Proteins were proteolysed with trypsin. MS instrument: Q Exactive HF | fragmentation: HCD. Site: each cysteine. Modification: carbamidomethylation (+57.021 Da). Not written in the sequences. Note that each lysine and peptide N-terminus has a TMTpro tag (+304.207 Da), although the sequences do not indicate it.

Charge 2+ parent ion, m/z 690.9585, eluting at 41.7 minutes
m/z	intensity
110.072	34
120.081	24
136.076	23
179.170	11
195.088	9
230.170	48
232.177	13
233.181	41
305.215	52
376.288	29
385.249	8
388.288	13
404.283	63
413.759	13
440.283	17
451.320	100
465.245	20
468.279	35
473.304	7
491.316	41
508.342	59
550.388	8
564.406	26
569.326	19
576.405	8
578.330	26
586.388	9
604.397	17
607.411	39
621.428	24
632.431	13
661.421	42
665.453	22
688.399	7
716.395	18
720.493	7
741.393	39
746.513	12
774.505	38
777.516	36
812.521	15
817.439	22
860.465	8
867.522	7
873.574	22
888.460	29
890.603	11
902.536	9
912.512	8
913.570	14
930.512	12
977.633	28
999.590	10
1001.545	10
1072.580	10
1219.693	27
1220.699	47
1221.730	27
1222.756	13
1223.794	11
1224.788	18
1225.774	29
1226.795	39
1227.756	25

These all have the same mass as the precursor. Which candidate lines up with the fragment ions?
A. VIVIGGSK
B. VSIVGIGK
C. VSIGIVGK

The answer is VSIGIVGK, option C. Totals of matched b and y ions: 3 for A, 10 for B and 13 for C.

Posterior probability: 99%
Peak annotations:
cleaved tag 305.215
a(1) 376.288
b(1) 404.283
y(1) 451.320
b(2)-H2O 473.304
b(2) 491.316
y(2) 508.342
a(3) 576.405
b(3)-H2O 586.388
b(3) 604.397
y(3) 607.411
b(4) 661.421
y(4) 720.493
a(5) 746.513
b(5) 774.505
y(5) 777.516
b(6) 873.574
y(6) 890.603
y(7) 977.633